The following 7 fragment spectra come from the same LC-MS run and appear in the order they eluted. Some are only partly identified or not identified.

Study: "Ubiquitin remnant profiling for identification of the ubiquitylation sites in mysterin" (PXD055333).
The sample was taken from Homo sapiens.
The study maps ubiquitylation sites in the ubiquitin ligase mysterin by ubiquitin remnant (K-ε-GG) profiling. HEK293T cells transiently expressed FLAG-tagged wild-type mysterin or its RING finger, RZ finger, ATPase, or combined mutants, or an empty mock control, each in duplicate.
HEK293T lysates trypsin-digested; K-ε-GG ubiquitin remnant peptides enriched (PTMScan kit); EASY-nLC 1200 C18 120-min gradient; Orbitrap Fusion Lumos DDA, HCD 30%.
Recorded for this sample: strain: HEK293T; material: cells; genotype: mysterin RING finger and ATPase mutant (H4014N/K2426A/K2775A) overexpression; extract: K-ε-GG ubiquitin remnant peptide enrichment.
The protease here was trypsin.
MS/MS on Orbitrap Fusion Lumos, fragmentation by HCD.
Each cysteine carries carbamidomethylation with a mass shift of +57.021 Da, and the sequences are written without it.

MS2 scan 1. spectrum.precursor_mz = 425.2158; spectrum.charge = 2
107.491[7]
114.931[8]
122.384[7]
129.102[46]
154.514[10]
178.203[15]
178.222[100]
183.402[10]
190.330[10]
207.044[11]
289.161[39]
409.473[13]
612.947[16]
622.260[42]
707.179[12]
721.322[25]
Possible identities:
  KVSMDNR - probable
Modified residues: none | Formula: C33H60N12O12S | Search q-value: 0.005 | Protein: eIF5-mimic protein 2 (BZW1, Q7L1Q6) | Taxon: Homo sapiens | Observed mass: 848.417 Da
What each peak is:
- 289.161: y2
- 622.260: y5
- 721.322: y6

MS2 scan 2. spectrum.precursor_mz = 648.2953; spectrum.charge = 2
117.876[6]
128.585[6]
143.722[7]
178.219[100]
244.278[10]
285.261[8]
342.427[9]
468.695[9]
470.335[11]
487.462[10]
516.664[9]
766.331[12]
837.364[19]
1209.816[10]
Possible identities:
  TGSGGVASSSESNR - uncertain
Observed mass: 1294.576 Da
What each peak is:
- 766.331: y7
- 837.364: y8

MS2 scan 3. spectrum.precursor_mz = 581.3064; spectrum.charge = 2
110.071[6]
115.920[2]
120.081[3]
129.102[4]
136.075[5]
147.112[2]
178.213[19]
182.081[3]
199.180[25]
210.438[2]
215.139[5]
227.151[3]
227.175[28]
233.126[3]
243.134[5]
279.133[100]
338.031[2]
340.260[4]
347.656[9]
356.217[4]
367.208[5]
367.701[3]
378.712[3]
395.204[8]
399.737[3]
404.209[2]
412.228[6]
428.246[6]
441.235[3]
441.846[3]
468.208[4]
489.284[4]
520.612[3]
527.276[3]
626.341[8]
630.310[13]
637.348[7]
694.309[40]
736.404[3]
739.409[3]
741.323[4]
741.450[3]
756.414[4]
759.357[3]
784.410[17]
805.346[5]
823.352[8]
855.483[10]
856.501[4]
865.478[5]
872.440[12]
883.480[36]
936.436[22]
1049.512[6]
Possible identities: not identified
Observed mass: 1160.598 Da

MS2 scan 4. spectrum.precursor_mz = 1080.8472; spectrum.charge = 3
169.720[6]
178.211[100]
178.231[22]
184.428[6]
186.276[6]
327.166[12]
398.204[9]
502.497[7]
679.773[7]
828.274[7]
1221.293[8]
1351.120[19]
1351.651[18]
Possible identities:
  (+42.01)-AAAAAAAPSGGGGGGEEERLEEKSEDQDLQGLK - uncertain
Observed mass: 3239.520 Da
What each peak is:
- 327.166: b4
- 398.204: b5
- 1351.120: y26++

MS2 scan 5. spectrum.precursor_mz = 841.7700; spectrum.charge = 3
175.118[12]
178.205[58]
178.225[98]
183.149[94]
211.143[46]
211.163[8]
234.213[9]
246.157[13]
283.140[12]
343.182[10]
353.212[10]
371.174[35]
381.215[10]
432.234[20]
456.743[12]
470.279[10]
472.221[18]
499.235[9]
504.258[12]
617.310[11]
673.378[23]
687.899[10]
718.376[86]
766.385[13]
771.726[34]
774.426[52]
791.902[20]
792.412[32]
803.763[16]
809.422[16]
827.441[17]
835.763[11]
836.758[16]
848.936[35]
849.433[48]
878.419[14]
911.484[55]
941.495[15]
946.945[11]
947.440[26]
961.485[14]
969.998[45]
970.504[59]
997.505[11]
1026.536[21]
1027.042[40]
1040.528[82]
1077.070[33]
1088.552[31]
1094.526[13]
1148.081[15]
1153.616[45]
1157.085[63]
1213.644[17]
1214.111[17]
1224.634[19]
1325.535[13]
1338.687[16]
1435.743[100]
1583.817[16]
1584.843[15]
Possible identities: no confident match
Observed mass: 2522.288 Da

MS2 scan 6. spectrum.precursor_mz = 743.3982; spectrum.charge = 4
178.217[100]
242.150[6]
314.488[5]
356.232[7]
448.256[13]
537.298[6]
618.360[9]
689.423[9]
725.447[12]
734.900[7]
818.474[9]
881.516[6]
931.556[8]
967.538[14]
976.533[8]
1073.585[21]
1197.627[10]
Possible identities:
  EIDKNDHLYILLSTLEPTDAGILGTTK - uncertain
Observed mass: 2969.564 Da
What each peak is:
- 537.298: y11++
- 689.423: y7
- 976.533: y10
- 1073.585: y11

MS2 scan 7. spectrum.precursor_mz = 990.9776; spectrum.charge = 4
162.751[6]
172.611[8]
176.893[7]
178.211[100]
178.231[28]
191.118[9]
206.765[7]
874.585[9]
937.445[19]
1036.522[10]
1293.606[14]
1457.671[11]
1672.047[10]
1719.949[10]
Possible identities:
  AFSTCSSHLTAVLMFYGSLMSMYLKPASSSSLTQEK - uncertain
Observed mass: 3959.881 Da
What each peak is:
- 191.118: a2
- 937.445: b17++
- 1293.606: b23++